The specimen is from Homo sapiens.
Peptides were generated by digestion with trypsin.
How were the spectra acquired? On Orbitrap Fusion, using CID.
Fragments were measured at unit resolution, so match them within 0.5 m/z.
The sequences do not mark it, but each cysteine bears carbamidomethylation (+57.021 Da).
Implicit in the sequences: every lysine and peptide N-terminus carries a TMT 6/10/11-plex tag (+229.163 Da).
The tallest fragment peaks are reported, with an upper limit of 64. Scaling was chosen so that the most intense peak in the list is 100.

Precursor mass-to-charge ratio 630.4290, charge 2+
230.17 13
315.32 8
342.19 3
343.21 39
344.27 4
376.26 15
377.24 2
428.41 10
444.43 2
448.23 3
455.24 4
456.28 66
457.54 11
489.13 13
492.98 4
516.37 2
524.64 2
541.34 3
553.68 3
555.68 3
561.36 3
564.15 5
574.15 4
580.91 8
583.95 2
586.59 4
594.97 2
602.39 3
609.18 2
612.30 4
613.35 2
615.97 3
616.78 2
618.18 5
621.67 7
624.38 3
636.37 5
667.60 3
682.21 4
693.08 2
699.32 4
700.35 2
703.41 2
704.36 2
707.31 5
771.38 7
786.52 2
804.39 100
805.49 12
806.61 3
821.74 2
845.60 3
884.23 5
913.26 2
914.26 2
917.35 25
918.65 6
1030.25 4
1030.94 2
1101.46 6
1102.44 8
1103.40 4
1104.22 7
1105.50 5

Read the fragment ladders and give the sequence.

The 2+ precursor ion, m/z 630.4290, has neutral mass 1258.843 Da.

With water plus a proton (19.018) as the starting point, the y ladder from the C-terminus reads:
y1 376.26: +357.24 = K(+229.16)
y2 489.13: +112.87 = L/I
y3 636.37: +147.24 = F
y4 707.31: +70.94 = A
y5 804.39: +97.08 = P
y6 917.35: +112.96 = L/I
Difference between MH+ and the last y ion: 342.50 = L/I with the terminal +229.16

b series, read from the N-terminus, beginning at a proton (1.007):
b1 343.21: +342.20 = L/I with the terminal +229.16
b2 456.28: +113.07 = L/I
b4 624.38: +168.10 = a gap that may be A + P (this step gives no order)
b5 771.38: +147.00 = F
Whole peptide (MH+, less water) minus the last b ion: 470.46 = a gap that may be K(+229.16) + L/I (this step gives no order)

Assigned peptide LLPAFLK, theoretical mass 1258.842 Da. Telling L from I takes more than these masses.

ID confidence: confident, 99%
Fragment assignments:
| m/z | ion |
|---|---|
| 315.32 | a1 |
| 343.21 | b1 |
| 376.26 | y1 |
| 377.24 | y1 isotope |
| 428.41 | a2 |
| 456.28 | b2 |
| 489.13 | y2 |
| 624.38 | b4 |
| 636.37 | y3 |
| 707.31 | y4 |
| 771.38 | b5 |
| 804.39 | y5 |
| 805.49 | y5 isotope |
| 917.35 | y6 |